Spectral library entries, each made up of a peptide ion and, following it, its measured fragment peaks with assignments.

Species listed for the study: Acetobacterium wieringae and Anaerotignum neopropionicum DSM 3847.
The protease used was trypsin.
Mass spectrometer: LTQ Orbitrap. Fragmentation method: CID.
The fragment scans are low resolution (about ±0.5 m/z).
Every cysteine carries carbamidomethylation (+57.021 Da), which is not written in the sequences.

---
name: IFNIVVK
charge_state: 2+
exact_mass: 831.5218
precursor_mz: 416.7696
mzs: [120.13,129.09,130.13,147.16,184.16,204.95,233.07,239.89,245.27,251.29,255.30,257.27,261.03,262.23,269.36,276.31,284.39,285.25,302.28,303.22,304.09,311.44,314.30,324.18,326.27,340.29,342.37,343.69,345.19,351.97,354.43,357.71,359.12,366.28,370.59,375.32,386.98,389.32,394.13,398.19,399.31,400.19,401.00,408.24,422.43,458.54,474.29,522.01,529.60,555.25,556.60,572.42,575.96,587.30,592.49,646.26,684.45,686.29,700.83,719.33,729.67]
intensities: [3,4,3,4,2,2,16,2,3,2,1,2,23,1,2,4,1,3,2,2,1,2,1,1,3,2,2,1,3,1,4,1,2,3,5,1,1,3,2,7,6,3,5,6,1,7,1,4,2,1,1,100,2,2,2,2,3,4,5,43,2]
annotation: ["imm F","y1-H2O",null,"y1",null,null,"a2",null,null,null,null,null,"b2",null,null,null,null,null,null,null,null,null,null,null,null,null,null,null,"y3",null,null,null,null,null,null,null,null,null,null,null,null,null,null,null,null,null,null,null,null,null,null,"y5",null,"b5",null,null,null,"b6",null,"y6",null]
Confidence: 0.99

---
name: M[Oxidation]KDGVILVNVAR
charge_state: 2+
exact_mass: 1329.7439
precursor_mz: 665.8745
mzs: [212.21,276.07,327.27,391.16,397.25,410.38,438.20,448.00,459.39,465.23,483.32,484.31,488.24,517.46,529.32,547.30,551.36,558.42,559.22,574.12,592.46,596.37,597.41,603.20,611.67,616.54,619.54,620.49,624.82,625.61,630.26,633.37,634.12,635.24,642.40,643.19,647.25,648.34,653.27,656.06,657.11,671.54,709.51,734.34,759.38,773.31,779.21,784.46,785.65,808.46,821.38,843.35,872.39,883.65,934.55,940.63,941.82,975.23,1033.54,1055.69,1056.71,1085.63,1092.55,1156.55]
intensities: [6,14,5,14,4,5,3,3,32,4,10,6,15,4,4,26,3,29,8,4,4,13,5,4,6,5,8,3,10,6,6,17,81,4,6,3,4,4,3,4,28,9,5,5,5,14,5,100,13,8,12,6,14,13,13,48,5,4,5,63,8,6,3,4]
annotation: [null,"b2","y3-H2O","b3",null,null,null,null,"y4",null,null,null,null,null,"b5-H2O","b5",null,"y5",null,null,"y11^2+",null,null,null,null,null,null,null,null,null,null,null,null,null,"b6-H2O",null,null,null,null,null,"precursor-H2O^2+","y6",null,null,null,"b7",null,"y7","y7 M+1",null,null,null,"b8","y8",null,"y9","y9 M+1",null,null,"y10","y10 M+1","b10",null,"b11"]
Confidence: 0.90